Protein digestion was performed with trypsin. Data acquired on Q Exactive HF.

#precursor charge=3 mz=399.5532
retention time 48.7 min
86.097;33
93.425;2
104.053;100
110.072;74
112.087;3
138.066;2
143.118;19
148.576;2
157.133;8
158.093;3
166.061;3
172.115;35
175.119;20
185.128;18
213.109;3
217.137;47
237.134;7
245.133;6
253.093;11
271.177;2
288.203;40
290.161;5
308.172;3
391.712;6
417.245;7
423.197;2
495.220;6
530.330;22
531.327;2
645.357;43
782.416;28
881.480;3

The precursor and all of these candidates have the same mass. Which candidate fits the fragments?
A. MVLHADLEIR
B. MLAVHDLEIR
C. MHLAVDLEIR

The answer is B.

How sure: 99%
Fragment matches: 175.119 y_1, 288.203 y_2, 417.245 y_3, 530.330 y_4, 645.357 y_5, 782.416 y_6, 391.712 y_6 2+, 881.480 y_7, 245.133 b_2, 158.093 y_1-NH3, 271.177 y_2-NH3, 217.137 a_2, 157.133 internal LA-CO, 185.128 internal LA, 237.134 internal VH, 253.093 internal HD, 308.172 internal AVH, 423.197 internal AVHD, 495.220 internal HDLE, 86.097 immonium L/I, 104.053 immonium M, 110.072 immonium H, 112.087 immonium R-NH3